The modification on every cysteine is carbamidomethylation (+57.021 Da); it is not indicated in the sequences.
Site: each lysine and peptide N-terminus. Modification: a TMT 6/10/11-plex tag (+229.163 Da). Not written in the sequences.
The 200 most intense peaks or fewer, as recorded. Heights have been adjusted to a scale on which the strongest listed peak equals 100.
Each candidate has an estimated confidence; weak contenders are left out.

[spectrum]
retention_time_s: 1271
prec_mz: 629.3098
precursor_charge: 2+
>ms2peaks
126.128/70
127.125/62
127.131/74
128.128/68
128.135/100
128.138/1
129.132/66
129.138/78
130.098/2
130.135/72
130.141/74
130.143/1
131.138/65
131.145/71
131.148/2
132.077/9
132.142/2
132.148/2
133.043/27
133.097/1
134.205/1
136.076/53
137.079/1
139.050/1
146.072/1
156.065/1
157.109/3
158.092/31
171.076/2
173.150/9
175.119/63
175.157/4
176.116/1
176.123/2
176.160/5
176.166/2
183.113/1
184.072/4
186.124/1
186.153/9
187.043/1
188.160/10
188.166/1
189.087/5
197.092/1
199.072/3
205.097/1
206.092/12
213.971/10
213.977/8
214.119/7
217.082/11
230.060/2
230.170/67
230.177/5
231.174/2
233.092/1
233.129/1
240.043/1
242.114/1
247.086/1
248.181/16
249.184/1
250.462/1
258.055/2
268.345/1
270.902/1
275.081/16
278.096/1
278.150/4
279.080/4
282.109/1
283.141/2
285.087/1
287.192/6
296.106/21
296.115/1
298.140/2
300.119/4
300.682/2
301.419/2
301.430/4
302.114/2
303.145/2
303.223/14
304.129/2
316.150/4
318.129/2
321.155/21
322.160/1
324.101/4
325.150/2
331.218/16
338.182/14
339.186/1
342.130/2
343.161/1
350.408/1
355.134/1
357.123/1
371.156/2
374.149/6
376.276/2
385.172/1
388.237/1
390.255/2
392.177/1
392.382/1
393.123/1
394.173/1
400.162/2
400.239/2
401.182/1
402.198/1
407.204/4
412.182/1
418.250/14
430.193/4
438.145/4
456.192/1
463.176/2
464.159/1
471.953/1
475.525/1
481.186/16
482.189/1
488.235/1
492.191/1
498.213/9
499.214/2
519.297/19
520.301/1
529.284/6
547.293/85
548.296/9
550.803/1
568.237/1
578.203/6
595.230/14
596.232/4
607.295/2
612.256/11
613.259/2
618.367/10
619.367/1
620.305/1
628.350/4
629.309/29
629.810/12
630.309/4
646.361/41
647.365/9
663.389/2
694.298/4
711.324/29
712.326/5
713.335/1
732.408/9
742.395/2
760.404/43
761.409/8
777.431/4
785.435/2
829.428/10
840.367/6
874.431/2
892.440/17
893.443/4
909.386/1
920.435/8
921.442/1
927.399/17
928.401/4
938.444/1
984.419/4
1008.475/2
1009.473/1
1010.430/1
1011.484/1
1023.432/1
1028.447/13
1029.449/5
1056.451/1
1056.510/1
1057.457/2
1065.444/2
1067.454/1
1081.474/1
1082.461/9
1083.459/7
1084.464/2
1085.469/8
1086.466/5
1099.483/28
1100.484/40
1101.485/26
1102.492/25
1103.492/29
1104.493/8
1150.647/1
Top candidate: TSEVNCYR
Assignment confidence: 0.99
Mods: only the fixed ones
Elemental formula: C49[13C]4H85N14[15N]O18S
Theoretical neutral mass: 1256.6022 Da
Matched intensity: 78%
Protein: CCHC-type zinc finger nucleic acid binding protein (Cnbp, P53996)
Taxon: Mus musculus
Precursor neutral mass: 1256.605 Da
Residues whose order the peaks leave open: none
Identified fragments: 126.128 (reporter); 127.125 (reporter); 127.131 (reporter); 128.128 (reporter); 128.135 (reporter); 128.138 (reporter); 129.132 (reporter); 129.138 (reporter); 130.135 (reporter); 130.141 (reporter); 130.143 (reporter); 131.138 (reporter); 131.145 (reporter); 131.148 (reporter); 133.043 (Imm-C(cam)); 136.076 (Imm-Y); 137.079 (Imm-Y iso1); 157.109 (y1-H2O); 158.092 (y1-NH3); 175.119 (y1); 176.123 (y1 iso1); 186.124 (internal VN-CO); 189.087 (internal SE-CO); 199.072 (internal SE-H2O); 214.119 (internal VN); 217.082 (internal SE); 230.170 (cleaved tag); 231.174 (cleaved tag iso1); 247.086 (internal NC-CO); 275.081 (internal NC); 296.106 (internal CY-CO); 298.140 (internal SEV-H2O); 303.223 (a1); 316.150 (internal SEV); 321.155 (y2-NH3); 322.160 (y2-NH3 iso1); 324.101 (internal CY); 325.150 (internal EVN-H2O); 331.218 (b1); 338.182 (y2); 339.186 (y2 iso1); 343.161 (internal EVN); 374.149 (internal VNC); 390.255 (a2); 400.239 (b2-H2O); 418.250 (b2); 430.193 (internal SEVN); 438.145 (internal NCY); 481.186 (y3-NH3); 482.189 (y3-NH3 iso1); 498.213 (y3); 499.214 (y3 iso1); 519.297 (a3); 520.301 (a3 iso1); 529.284 (b3-H2O); 547.293 (b3); 548.296 (b3 iso1); 595.230 (y4-NH3); 596.232 (y4-NH3 iso1); 612.256 (y4); 613.259 (y4 iso1); 618.367 (a4); 619.367 (a4 iso1); 620.305 (prec-H2O²⁺); 629.309 (prec²⁺); 629.810 (prec²⁺ iso1); 630.309 (prec²⁺ iso2); 646.361 (b4); 647.365 (b4 iso1); 694.298 (y5-NH3); 711.324 (y5); 712.326 (y5 iso1); 713.335 (y5 iso2); 732.408 (a5); 742.395 (b5-H2O); 760.404 (b5); 761.409 (b5 iso1); 840.367 (y6); 892.440 (a6); 893.443 (a6 iso1); 909.386 (y7-H2O); 920.435 (b6); 921.442 (b6 iso1); 927.399 (y7); 928.401 (y7 iso1)

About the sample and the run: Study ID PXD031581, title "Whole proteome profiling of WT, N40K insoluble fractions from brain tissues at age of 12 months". Sample: Mus musculus. Sample details: run type: fraction series; material: hippocampus; time: 12 months of age; extract: RIPA-insoluble fraction (8 M urea, 2% SDS); tmt mix: wild type and N40K transgenic; fraction: 25. The digestion used trypsin. MS2 spectra: HCD, acquired on Q Exactive HF.